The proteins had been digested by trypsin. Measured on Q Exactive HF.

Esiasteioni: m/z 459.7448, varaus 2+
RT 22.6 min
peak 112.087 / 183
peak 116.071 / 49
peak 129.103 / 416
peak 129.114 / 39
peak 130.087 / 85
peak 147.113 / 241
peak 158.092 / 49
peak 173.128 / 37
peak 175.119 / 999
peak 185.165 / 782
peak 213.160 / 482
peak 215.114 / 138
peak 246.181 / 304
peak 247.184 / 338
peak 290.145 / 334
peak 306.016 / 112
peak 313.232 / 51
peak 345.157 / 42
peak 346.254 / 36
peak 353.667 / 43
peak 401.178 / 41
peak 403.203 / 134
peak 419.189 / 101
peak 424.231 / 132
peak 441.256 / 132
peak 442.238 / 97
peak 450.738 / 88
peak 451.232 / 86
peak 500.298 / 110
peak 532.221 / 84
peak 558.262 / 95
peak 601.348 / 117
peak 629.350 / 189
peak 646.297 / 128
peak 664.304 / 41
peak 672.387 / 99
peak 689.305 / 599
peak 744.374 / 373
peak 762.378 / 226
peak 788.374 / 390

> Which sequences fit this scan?
IVMREDR (high, 95%)

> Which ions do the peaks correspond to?
R-NH3 immonium 112.087
R immonium 129.114
y1-NH3+ 158.092
y1+ 175.119
a2+ 185.165
b2+ 213.160
y2+ 290.145
y5-NH3++ 345.157
y5++ 353.667
y3-H2O+ 401.178
y6++ 403.203
y3+ 419.189
precursor-H2O++ 450.738
precursor-NH3++ 451.232
b4+ 500.298
internal MRED 532.221
y4-NH3+ 558.262
a5+ 601.348
b5+ 629.350
y5-NH3+ 689.305
b6+ 744.374
y6-NH3+ 788.374

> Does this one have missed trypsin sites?
The missed-cleavage count is 1, with no cut after R4.

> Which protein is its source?
Coagulation factor XIII A chain (F13A1, P00488), residues 135 to 141.

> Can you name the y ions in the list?
y1, y2, y3, y5 and y6.